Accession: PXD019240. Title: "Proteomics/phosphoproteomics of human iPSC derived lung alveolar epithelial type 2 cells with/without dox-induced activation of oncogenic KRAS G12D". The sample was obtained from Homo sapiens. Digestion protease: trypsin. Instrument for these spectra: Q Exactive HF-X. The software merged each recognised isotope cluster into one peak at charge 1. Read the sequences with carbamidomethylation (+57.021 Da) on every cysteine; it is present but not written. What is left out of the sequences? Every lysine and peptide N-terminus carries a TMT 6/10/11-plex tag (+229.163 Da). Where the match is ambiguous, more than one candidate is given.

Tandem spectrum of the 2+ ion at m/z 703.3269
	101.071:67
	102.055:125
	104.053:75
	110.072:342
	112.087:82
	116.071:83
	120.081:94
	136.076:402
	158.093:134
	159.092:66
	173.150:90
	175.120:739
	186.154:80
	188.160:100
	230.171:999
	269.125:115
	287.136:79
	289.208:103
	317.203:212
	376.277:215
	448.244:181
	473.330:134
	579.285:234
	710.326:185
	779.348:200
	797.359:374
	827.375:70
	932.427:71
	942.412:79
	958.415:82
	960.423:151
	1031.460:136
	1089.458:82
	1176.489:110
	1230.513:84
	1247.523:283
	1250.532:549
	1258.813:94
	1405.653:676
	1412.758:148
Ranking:
- SMMMSYAAER | very strong, 99%
Chemical formula: C55[13C]4H97N14[15N]O18S3
Calculated monoisotopic mass: 1404.6403 Da
Precursor error: -0.7 ppm
Explained intensity: 67%
Cleavages seen: 8 of 9
Protein: Protein SON (SON, P18583)
Order not fixed by the main ion series: A8-E9
Peak annotations: intact tag 230.171, y1 175.120, precursor 1405.653, immonium Y 136.076, b5 797.359, b3 579.285, b1 317.203, b5-H2O 779.348, b4 710.326, b2 448.244, b6 960.423, b7 1031.460, y1-NH3 158.093, immonium E 102.055, a1 289.208, y8 958.415, y9 1089.458, immonium R-NH3 112.087, y2-NH3 287.136, b6-H2O 942.412, immonium M 104.053, a6 932.427, y7 827.375